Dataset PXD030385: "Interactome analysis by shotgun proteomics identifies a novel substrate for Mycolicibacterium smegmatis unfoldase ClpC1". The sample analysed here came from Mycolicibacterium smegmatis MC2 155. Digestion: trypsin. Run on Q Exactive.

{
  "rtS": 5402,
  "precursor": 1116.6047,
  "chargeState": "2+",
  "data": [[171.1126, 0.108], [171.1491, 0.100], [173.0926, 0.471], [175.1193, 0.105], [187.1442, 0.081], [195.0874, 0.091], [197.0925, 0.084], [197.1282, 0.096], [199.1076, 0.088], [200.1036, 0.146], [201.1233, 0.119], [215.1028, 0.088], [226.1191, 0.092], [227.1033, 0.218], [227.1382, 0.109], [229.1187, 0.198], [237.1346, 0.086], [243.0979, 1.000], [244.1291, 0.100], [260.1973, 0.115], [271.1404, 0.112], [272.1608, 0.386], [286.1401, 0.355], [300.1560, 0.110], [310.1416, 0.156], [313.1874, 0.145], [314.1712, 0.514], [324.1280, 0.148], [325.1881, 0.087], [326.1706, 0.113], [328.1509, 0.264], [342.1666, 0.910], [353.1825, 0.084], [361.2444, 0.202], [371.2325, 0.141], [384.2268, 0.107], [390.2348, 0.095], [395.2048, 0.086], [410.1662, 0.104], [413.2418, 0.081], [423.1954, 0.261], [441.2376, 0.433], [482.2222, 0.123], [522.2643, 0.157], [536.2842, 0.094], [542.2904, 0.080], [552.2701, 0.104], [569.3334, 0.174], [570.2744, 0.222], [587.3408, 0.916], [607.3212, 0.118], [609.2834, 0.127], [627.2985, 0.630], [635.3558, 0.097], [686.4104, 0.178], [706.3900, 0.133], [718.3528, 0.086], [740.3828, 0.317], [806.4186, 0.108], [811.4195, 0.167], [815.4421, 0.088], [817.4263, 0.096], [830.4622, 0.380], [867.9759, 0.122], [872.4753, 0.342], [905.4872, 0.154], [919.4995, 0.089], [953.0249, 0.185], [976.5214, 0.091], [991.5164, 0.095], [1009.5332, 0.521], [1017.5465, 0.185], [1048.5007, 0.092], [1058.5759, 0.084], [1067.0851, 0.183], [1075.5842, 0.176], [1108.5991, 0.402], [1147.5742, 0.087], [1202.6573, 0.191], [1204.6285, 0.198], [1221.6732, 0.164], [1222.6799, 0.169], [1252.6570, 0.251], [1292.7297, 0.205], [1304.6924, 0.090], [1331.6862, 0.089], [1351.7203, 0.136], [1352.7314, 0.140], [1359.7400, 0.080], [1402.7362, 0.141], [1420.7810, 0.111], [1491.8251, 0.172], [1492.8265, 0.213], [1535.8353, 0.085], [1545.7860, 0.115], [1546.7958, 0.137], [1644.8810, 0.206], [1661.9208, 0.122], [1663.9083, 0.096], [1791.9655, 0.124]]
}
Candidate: VVEGLAQAIVHGEVPETLKDK
Posterior probability: 0.90
Precursor error: -9.5 ppm
Bond coverage: 11 of 20
Precursor neutral mass: 2231.195 Da
Cleavage: one end was not made by the enzyme
Explained peaks:
171.15,a2
244.13,y2-18
390.23,y3
569.33,b6
587.34,y5-17
806.42,b16-17^2
830.46,y7
867.98,y16^2
953.02,y18^2
1017.55,y19^2
1058.58,y9
1067.09,y20^2
1252.66,y11
1351.72,y12
1352.73,y12 iso1
1535.84,y14
1663.91,y15